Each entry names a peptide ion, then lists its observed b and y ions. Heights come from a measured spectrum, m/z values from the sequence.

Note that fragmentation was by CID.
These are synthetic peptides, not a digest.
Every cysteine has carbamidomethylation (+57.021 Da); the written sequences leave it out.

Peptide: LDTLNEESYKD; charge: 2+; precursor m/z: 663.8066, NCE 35
229.118(17) (b2)
262.140(29) (y2)
321.142(1) (y5²⁺)
330.166(23) (b3)
425.203(33) (y3)
442.685(1) (y7²⁺)
443.250(10) (b4)
499.227(2) (y8²⁺)
512.235(46) (y4)
549.751(37) (y9²⁺)
557.293(15) (b5)
597.288(12) (b10²⁺)
607.265(4) (y10²⁺)
641.278(42) (y5)
686.336(18) (b6)
770.320(34) (y6)
815.378(20) (b7)
884.363(100) (y7)
902.410(8) (b8)
997.447(25) (y8)
1065.474(46) (b9)
1098.495(58) (y9)
1193.568(1) (b10)
1213.522(8) (y10)

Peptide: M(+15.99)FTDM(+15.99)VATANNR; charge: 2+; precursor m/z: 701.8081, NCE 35
289.162(7) (y2)
295.111(20) (b2)
373.201(1) (y7²⁺)
396.159(8) (b3)
403.205(47) (y3)
446.719(3) (y8²⁺)
474.242(64) (y4)
504.232(1) (y9²⁺)
511.186(14) (b4)
554.756(4) (y10²⁺)
575.290(92) (y5)
628.290(7) (y11²⁺)
646.327(100) (y6)
658.221(19) (b5)
745.395(31) (y7)
757.290(42) (b6)
828.327(44) (b7)
892.431(24) (y8)
929.374(24) (b8)
1000.411(23) (b9)
1007.457(28) (y9)
1108.505(36) (y10)
1114.454(9) (b10)
1228.497(5) (b11)
1255.574(3) (y11)

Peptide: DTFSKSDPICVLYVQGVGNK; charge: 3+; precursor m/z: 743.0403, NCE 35
217.082(1) (b2)
261.156(9) (y2)
290.142(1) (b5²⁺)
318.177(29) (y3)
351.201(5) (y7²⁺)
364.150(1) (b3)
391.172(7) (b7²⁺)
417.246(14) (y4)
432.732(7) (y8²⁺)
451.182(5) (b4)
474.267(82) (y5)
489.274(19) (y9²⁺)
496.240(12) (b9²⁺)
538.809(10) (y10²⁺)
576.255(29) (b10²⁺)
579.277(21) (b5)
602.326(43) (y6)
625.790(66) (b11²⁺)
666.309(45) (b6)
675.366(13) (y12²⁺)
682.332(76) (b12²⁺)
701.394(56) (y7)
763.863(100) (b13²⁺)
781.336(10) (b7)
781.406(10) (y14²⁺)
813.398(91) (b14²⁺)
824.922(7) (y15²⁺)
864.457(69) (y8)
878.389(32) (b8)
888.969(8) (y16²⁺)
905.938(42) (b16²⁺)
932.485(11) (y17²⁺)
955.472(61) (b17²⁺)
977.541(29) (y9)
983.983(28) (b18²⁺)
991.473(29) (b9)
1041.004(14) (b19²⁺)
1076.610(10) (y10)
1151.504(6) (b10)
1236.641(7) (y11)
1250.572(12) (b11)
1363.656(9) (b12)
1446.777(1) (y13)
1526.720(1) (b13)
1625.788(1) (b14)

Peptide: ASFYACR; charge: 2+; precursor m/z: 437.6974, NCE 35
159.076(9) (b2)
175.119(2) (y1)
285.129(1) (y4²⁺)
306.145(8) (b3)
335.150(11) (y2)
358.663(100) (y5²⁺)
402.179(10) (y6²⁺)
406.187(44) (y3)
469.208(13) (b4)
540.245(5) (b5)
569.250(58) (y4)
700.276(3) (b6)
716.318(46) (y5)
803.350(2) (y6)

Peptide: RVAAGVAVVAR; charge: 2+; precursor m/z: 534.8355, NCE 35
175.119(48) (y1)
228.140(8) (b5²⁺)
246.156(10) (y2)
256.177(1) (b2)
258.169(10) (y5²⁺)
313.193(10) (b7²⁺)
327.214(6) (b3)
336.214(1) (y7²⁺)
345.224(12) (y3)
398.251(10) (b4)
407.251(5) (y9²⁺)
412.261(9) (b9²⁺)
444.293(12) (y4)
447.780(6) (b10²⁺)
455.272(13) (b5)
456.785(7) (y10²⁺)
515.330(26) (y5)
554.341(20) (b6)
614.398(8) (y6)
625.378(61) (b7)
671.420(23) (y7)
724.446(100) (b8)
742.457(12) (y8)
813.494(72) (y9)
823.515(54) (b9)
894.552(91) (b10)
912.562(97) (y10)

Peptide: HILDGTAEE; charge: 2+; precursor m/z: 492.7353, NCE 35
148.060(16) (y1)
240.134(1) (b4²⁺)
251.150(1) (b2)
277.103(24) (y2)
319.169(1) (b6²⁺)
348.140(7) (y3)
354.687(6) (b7²⁺)
364.234(7) (b3)
419.209(43) (b8²⁺)
449.188(7) (y4)
479.261(10) (b4)
506.209(2) (y5)
536.283(3) (b5)
621.236(5) (y6)
637.330(16) (b6)
708.367(77) (b7)
734.320(1) (y7)
837.410(100) (b8)
847.404(1) (y8)

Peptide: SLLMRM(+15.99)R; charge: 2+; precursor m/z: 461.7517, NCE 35
175.119(73) (y1)
201.123(100) (b2)
301.178(2) (b5²⁺)
305.152(19) (y4²⁺)
314.207(52) (b3)
322.154(33) (y2)
361.694(34) (y5²⁺)
418.236(23) (y6²⁺)
445.248(29) (b4)
478.255(10) (y3)
601.349(47) (b5)
609.296(25) (y4)
722.380(18) (y5)
748.384(57) (b6)

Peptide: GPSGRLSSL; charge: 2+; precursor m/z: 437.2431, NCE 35
132.102(9) (y1)
155.081(15) (b2)
219.134(49) (y2)
242.114(12) (b3)
284.664(1) (b6²⁺)
288.179(5) (y5²⁺)
299.135(1) (b4)
306.166(9) (y3)
316.690(1) (y6²⁺)
360.206(13) (y7²⁺)
371.696(26) (b8²⁺)
408.732(42) (y8²⁺)
455.236(17) (b5)
568.320(30) (b6)
575.351(5) (y5)
632.373(49) (y6)
655.352(64) (b7)
719.405(100) (y7)
742.384(32) (b8)
816.457(1) (y8)

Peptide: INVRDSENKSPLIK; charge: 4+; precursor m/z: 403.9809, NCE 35
130.602(9) (y2²⁺)
147.113(15) (y1)
187.144(14) (y3²⁺)
228.134(48) (b2)
229.158(8) (y6³⁺)
235.670(34) (y4²⁺)
242.156(11) (b4²⁺)
260.197(15) (y2)
267.173(1) (y7³⁺)
299.669(6) (b5²⁺)
310.187(1) (y8³⁺)
327.203(5) (b3)
339.198(2) (y9³⁺)
343.185(10) (b6²⁺)
343.234(10) (y6²⁺)
352.853(7) (b9³⁺)
373.281(17) (y3)
381.863(29) (b10³⁺)
400.255(1) (y7²⁺)
407.706(6) (b7²⁺)
414.214(10) (b11³⁺)
451.909(2) (b12³⁺)
462.596(8) (y12³⁺)
464.728(13) (b8²⁺)
464.777(13) (y8²⁺)
470.334(90) (y4)
483.304(9) (b4)
489.604(100) (b13³⁺)
508.293(63) (y9²⁺)
528.775(33) (b9²⁺)
557.366(60) (y5)
565.806(19) (y10²⁺)
572.291(15) (b10²⁺)
598.331(4) (b5)
620.818(12) (b11²⁺)
643.857(3) (y11²⁺)
677.360(59) (b12²⁺)
685.363(7) (b6)
685.461(7) (y6)
693.391(1) (y12²⁺)
733.902(1) (b13²⁺)
750.412(1) (y13²⁺)
799.504(1) (y7)
814.405(5) (b7)
928.448(9) (b8)
928.546(9) (y8)
1056.543(1) (b9)
1143.575(1) (b10)

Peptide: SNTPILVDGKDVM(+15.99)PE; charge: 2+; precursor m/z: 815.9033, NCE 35
245.113(24) (y2)
303.130(2) (b3)
392.149(9) (y3)
396.184(1) (y7²⁺)
400.183(1) (b4)
491.217(1) (y4)
503.232(1) (y9²⁺)
513.267(3) (b5)
513.285(3) (b10²⁺)
606.244(1) (y5)
616.316(1) (y11²⁺)
620.333(1) (b12²⁺)
626.351(4) (b6)
664.842(36) (y12²⁺)
693.850(6) (b13²⁺)
715.366(11) (y13²⁺)
725.419(10) (b7)
734.339(3) (y6)
742.377(3) (b14²⁺)
772.387(1) (y14²⁺)
791.360(15) (y7)
840.446(6) (b8)
897.468(1) (b9)
906.387(48) (y8)
1005.456(23) (y9)
1025.563(2) (b10)
1118.540(15) (y10)
1140.589(3) (b11)
1231.624(2) (y11)
1239.658(22) (b12)
1328.677(13) (y12)
1386.693(100) (b13)
1429.724(1) (y13)
1483.746(1) (b14)
1543.767(1) (y14)

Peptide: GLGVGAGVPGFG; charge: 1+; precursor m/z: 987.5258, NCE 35
280.129(1) (y3)
327.203(1) (b4)
377.182(27) (y4)
384.224(1) (b5)
455.261(4) (b6)
476.250(6) (y5)
512.283(8) (b7)
533.272(2) (y6)
604.309(2) (y7)
611.351(100) (b8)
661.330(10) (y8)
708.404(3) (b9)
760.399(2) (y9)
765.425(7) (b10)
817.420(8) (y10)
912.494(67) (b11)
930.504(1) (y11)

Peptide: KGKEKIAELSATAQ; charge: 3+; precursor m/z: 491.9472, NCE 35
147.076(12) (y1)
186.124(1) (b2)
218.114(7) (y2)
222.134(1) (b4²⁺)
286.182(1) (b5²⁺)
314.219(1) (b3)
319.161(1) (y3)
342.724(1) (b6²⁺)
378.242(1) (b7²⁺)
390.198(1) (y4)
443.261(9) (b4)
477.230(2) (y5)
499.306(1) (b9²⁺)
516.290(1) (y10²⁺)
542.822(2) (b10²⁺)
571.356(1) (b5)
578.340(8) (b11²⁺)
580.812(1) (y11²⁺)
590.314(1) (y6)
628.864(35) (b12²⁺)
664.383(100) (b13²⁺)
673.370(7) (y13²⁺)
684.440(1) (b6)
719.357(1) (y7)
755.477(1) (b7)
790.394(1) (y8)
884.520(1) (b8)
903.478(1) (y9)
997.604(1) (b9)
1031.573(1) (y10)
1084.636(1) (b10)
1155.673(1) (b11)

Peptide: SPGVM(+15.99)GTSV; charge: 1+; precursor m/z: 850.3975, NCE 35
242.114(1) (b3)
306.166(14) (y3)
341.182(10) (b4)
363.187(3) (y4)
488.217(43) (b5)
510.223(85) (y5)
545.239(21) (b6)
609.291(19) (y6)
646.286(57) (b7)
666.313(41) (y7)
733.319(100) (b8)
763.365(32) (y8)